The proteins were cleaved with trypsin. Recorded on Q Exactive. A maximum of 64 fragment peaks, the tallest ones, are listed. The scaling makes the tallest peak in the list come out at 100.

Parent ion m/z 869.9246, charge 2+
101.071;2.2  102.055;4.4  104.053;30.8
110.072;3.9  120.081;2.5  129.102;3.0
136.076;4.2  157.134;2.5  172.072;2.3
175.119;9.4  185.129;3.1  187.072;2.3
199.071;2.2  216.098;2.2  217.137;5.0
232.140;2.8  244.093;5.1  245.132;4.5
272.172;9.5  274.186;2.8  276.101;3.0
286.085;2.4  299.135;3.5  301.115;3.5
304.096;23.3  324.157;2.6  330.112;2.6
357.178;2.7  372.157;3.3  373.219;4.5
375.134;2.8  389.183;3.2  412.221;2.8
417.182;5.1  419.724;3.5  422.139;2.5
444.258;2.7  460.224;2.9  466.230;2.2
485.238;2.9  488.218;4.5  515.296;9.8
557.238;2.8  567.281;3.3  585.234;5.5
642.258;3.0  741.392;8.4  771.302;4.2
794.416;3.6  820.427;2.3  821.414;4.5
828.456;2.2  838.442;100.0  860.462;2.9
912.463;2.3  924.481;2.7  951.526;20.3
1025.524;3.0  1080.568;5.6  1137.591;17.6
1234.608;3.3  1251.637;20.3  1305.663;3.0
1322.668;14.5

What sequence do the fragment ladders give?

The neutral mass is 1737.835 Da for the 2+ precursor at m/z 869.9246.

y-ion series, C-terminus onward, starting at 19.018 (water plus a proton):
y1 175.119: +156.101 = R
y2 272.172: +97.053 = P
y3 373.219: +101.047 = T
y4 444.258: +71.039 = A
y5 515.296: +71.038 = A
y7 741.392: +226.096 = possibly E + P (order not shown)
y8 838.442: +97.050 = P
y9 951.526: +113.084 = L/I
y10 1080.568: +129.042 = E
y11 1137.591: +57.023 = G
y12 1251.637: +114.046 = N
y13 1322.668: +71.031 = A
Spacing between the final y ion and MH+: 416.17 = a gap of unknown composition

b series, read from the N-terminus, beginning at a proton (1.007):
b ion 304.096: +303.089 = a gap of unknown composition
b ion 417.182: +113.086 = L/I
b ion 488.218: +71.036 = A

Partial sequence: [303.089]LANGELP[226.096]AATPR. Read L as L or I.

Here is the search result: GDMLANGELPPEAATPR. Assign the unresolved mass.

GDM accounts for the 303.089 gap (calc. 303.089).
PE accounts for the 226.096 gap (calc. 226.095).
Its calculated mass is 1737.836 Da, and the precursor gives 1737.835.

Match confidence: 0.99
Ions assigned: y8 at 838.442; immonium M at 104.053; b3 at 304.096; y9 at 951.526; y12 at 1251.637; y11 at 1137.591; y13 at 1322.668; y5 at 515.296; y2 at 272.172; y1 at 175.119; y7 at 741.392; y10 at 1080.568; b6-NH3 at 585.234; b4 at 417.182; internal ML-CO at 217.137; y3 at 373.219; b5 at 488.218; internal ML at 245.132; y8-NH3 at 821.414; immonium E at 102.055; b8-NH3 at 771.302; y8++ at 419.724; internal NGE at 301.115; internal PPEAAT at 567.281; y12-NH3 at 1234.608; a4 at 389.183; internal LA at 185.129; a3 at 276.101; b7-NH3 at 642.258; a5 at 460.224; y4 at 444.258; internal PPE at 324.157; internal LA-CO at 157.134; b3-H2O at 286.085; internal NG at 172.072; internal GE at 187.072; y8-H2O at 820.427; internal PPEAA at 466.230